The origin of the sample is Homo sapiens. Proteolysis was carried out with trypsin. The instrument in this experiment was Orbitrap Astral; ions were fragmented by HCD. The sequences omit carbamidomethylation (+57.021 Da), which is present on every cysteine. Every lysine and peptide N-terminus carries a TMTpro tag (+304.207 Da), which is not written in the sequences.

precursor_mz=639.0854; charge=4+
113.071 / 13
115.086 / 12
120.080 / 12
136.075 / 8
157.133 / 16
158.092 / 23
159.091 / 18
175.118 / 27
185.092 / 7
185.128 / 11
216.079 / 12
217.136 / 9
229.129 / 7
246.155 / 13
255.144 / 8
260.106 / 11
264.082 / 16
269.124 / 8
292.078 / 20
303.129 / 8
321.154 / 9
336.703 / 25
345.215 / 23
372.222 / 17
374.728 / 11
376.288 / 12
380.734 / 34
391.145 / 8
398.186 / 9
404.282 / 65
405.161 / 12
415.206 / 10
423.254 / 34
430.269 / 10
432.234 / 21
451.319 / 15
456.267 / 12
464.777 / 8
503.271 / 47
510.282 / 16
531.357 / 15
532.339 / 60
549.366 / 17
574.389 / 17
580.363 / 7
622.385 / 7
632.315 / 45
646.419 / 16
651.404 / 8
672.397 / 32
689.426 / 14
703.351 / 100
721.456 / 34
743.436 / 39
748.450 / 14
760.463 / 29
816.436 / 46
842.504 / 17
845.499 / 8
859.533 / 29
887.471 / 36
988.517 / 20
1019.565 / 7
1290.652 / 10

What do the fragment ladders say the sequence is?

Precursor at m/z 639.0854 and 4+, hence neutral mass 2552.312 Da.

Take water plus a proton (19.018) as the start and read the y series from the C-terminus:
y1 175.118: +156.100 = R
y2 246.155: +71.037 = A
y3 432.234: +186.079 = W
y4 503.271: +71.037 = A
y5 632.315: +129.044 = E
y6 703.351: +71.036 = A
y7 816.436: +113.085 = L/I
y8 887.471: +71.035 = A
y9 988.517: +101.046 = T
y? 1290.652: +302.135 = residues not identified by this step
Subtract the last y ion from the whole peptide (MH+): 1262.67 = residues not identified by this step

Stepping through the b ions from the N-terminus, beginning from a proton (1.007):
b1 404.282: +403.275 = V with the terminal +304.21
b2 532.339: +128.057 = Q
b3 689.426: +157.087 = R(+0.98)
b4 760.463: +71.037 = A
b5 859.533: +99.070 = V
b6 1019.565: +160.032 = C(+57.02)

From b 1019.565, y 1290.652 and the neutral mass: 244.11 = a mass that would fit F + P, or L/I + M

Together the steps give VQR[Deamidated]AVC[244.11 Da][302.135 Da]TALAEAWAR, with each open stretch written as its mass. Any L could be I.

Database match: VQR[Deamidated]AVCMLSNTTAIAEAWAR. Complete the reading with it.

ML weighs 244.125, for the gap of 244.11.
SNT weighs 302.123, for the gap of 302.135.
Total: 2552.316 Da calculated, 2552.312 Da from the precursor.

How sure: fairly high
Assigned peaks: 703.351: y6 | 404.282: b1 | 532.339: b2 | 503.271: y4 | 816.436: y7 | 632.315: y5 | 743.436: b4-NH3 | 887.471: y8 | 380.734: b4 2+ | 672.397: b3-NH3 | 760.463: b4 | 859.533: b5 | 175.118: y1 | 336.703: b3-NH3 2+ | 345.215: b3 2+ | 158.092: y1-NH3 | 432.234: y3 | 988.517: y9 | 292.078: internal CM | 159.091: Imm-W | 842.504: b5-NH3 | 372.222: b4-NH3 2+ | 157.133: internal AI-CO | 510.282: b6 2+ | 264.082: internal CM-CO | 689.426: b3 | 246.155: y2 | 405.161: internal CML | 376.288: a1 | 260.106: internal VC | 185.128: internal AI | 430.269: b5 2+ | 1290.652: y12 | 415.206: y3-NH3 | 391.145: internal VCM | 303.129: internal SNT | 1019.565: b6 | 229.129: y2-NH3